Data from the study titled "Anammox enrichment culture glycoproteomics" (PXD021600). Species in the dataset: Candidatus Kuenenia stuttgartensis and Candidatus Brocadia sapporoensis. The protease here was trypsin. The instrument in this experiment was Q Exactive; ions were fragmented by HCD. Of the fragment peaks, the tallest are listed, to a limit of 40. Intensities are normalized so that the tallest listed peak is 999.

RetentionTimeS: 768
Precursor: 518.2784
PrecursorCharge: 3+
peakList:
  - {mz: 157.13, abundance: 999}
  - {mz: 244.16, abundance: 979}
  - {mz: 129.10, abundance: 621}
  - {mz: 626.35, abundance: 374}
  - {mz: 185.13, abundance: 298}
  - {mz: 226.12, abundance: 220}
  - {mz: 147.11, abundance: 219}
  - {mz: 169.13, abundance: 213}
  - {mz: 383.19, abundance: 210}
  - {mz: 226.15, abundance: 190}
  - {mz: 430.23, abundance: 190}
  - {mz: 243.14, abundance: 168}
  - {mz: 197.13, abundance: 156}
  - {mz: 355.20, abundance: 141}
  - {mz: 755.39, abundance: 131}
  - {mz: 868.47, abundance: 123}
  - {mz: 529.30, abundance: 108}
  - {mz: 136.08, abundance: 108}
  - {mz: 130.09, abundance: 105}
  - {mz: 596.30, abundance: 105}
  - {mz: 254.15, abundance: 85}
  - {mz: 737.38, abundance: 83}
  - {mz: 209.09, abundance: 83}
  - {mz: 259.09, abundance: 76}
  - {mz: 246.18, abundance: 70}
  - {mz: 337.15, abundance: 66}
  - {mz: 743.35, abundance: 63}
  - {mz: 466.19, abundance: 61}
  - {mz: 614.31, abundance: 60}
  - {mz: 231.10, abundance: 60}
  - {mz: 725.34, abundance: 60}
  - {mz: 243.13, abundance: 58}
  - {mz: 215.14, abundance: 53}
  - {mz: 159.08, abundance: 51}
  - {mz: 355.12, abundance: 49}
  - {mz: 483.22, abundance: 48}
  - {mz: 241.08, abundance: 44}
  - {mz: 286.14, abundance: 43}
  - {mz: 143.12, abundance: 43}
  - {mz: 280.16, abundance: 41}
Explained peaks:
* 147.11 = y1 +K
* 244.16 = y2 +P
* 430.23 = y4 +GE
* 529.30 = y5 +V
* 626.35 = y6 +P
* 755.39 = y7 +E
* 868.47 = y8 +I
* 185.13 = b2 +AL
* 129.10 = y1-H2O
* 130.09 = y1-NH3
* 226.15 = y2-H2O
* 355.20 = y3-H2O
* 737.38 = y7-H2O
* 157.13 = a2
* 169.13 = PV-CO internal
* 197.13 = PV internal
* 215.14 = LE-CO internal
* 231.10 = EE-CO internal
* 241.08 = EE-H2O internal
* 243.13 = LE internal
* 243.14 = NK internal
* 254.15 = PVG internal
* 259.09 = EE internal
* 286.14 = VGE internal
* 383.19 = EPVG internal
Best hit: ALEENKIEPVGEPK - 99%
PTMs: none
Elemental formula: C68H113N17O24
Calculated mass: 1551.8144 Da
Backbone bonds with an ion: 8 of 13
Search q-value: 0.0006
Protein: Trigger factor (tig, Q1PW16)
Species: Kuenenia stuttgartiensis
Stretches of unproven order: A1-L2, E3-K6, G11-E12